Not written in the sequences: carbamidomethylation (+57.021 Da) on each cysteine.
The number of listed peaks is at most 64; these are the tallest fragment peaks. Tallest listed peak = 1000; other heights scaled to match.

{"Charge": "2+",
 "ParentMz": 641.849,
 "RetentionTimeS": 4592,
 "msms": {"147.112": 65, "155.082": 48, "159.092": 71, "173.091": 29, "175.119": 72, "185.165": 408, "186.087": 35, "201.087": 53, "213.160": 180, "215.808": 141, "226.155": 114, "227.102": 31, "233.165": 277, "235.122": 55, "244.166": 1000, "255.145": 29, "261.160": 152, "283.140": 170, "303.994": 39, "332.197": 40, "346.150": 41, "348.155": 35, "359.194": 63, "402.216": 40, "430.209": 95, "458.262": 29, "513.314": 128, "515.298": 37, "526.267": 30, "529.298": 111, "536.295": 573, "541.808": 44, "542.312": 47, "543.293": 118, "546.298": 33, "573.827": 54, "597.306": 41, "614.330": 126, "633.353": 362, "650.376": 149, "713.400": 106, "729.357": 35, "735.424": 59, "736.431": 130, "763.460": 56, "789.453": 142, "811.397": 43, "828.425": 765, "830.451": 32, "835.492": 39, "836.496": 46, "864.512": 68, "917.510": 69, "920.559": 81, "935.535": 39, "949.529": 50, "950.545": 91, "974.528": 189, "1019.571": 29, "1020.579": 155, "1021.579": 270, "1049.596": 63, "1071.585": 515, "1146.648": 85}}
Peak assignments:
ion	m/z
a2	173.091
y1	175.119
b2	201.087
b3	348.155
y5	513.314
y10(2+)	541.808
y10(2+)+i	542.312
y6-NH3	633.353
y6	650.376
y7	763.460
y8	864.512
y9	935.535
Sequence: AEFATLHGPALR
Confidence: 85%
Modifications: none
Theoretical neutral mass: 1281.6830 Da
Bond coverage: 7 of 11
Organism: Bos taurus
Neutral mass: 1281.683 Da
Termini: one end was not made by the enzyme
Stretches of unproven order: A1-E2, G8-L11

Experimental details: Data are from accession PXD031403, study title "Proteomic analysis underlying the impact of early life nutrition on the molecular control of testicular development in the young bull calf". The biological source of the sample is Bos taurus. Sample conditions: material: testes parenchyma. Digested with trypsin. MS instrument: Q Exactive | fragmentation: HCD.